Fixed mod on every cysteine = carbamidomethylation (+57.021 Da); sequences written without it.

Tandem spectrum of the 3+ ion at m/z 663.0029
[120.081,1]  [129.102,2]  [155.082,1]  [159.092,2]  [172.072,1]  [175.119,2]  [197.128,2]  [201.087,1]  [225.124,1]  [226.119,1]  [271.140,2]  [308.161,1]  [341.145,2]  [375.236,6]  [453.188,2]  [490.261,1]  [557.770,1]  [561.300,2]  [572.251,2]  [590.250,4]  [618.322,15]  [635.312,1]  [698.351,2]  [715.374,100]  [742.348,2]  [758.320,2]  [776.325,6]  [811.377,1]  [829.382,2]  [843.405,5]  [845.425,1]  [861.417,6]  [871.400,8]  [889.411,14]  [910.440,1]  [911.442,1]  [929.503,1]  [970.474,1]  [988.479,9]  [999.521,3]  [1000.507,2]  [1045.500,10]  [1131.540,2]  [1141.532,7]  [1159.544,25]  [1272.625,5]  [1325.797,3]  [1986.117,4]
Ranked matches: {"EWHHWLVGNIPGADVTR": 0.99}
Chemical formula: C91H131N27O24; Error: +0.4 ppm; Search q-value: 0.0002; Protein: Protein D3-like (LOC113503211, A0A7E5WKN5); Taxon: Trichoplusia ni
Peak identities:
155.082 → internal-PG
159.092 → immonium W
172.072 → internal-GN
175.119 → y1
226.119 → internal-PGA
271.140 → internal-VGN
341.145 → internal-PGAD
375.236 → y3
453.188 → b3
490.261 → y4
561.300 → y5
590.250 → b4
618.322 → y6
698.351 → y7-NH3
715.374 → y7
758.320 → b5-H2O
776.325 → b5
861.417 → a6
871.400 → b6-H2O
889.411 → b6
970.474 → b7-H2O
988.479 → b7
999.521 → y10
1045.500 → b8
1141.532 → b9-H2O
1159.544 → b9
1272.625 → b10

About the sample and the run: Species in the dataset: Spodoptera frugiperda and Trichoplusia ni. Conditions of this sample: strain: High Five; material: cells; extract: tryptic peptides, high pH reversed-phase prefractionated; method: MaxQuant Andromeda peak list, HCD FTMS. Proteolytic enzyme: trypsin. The software merged each recognised isotope cluster into one peak at charge 1.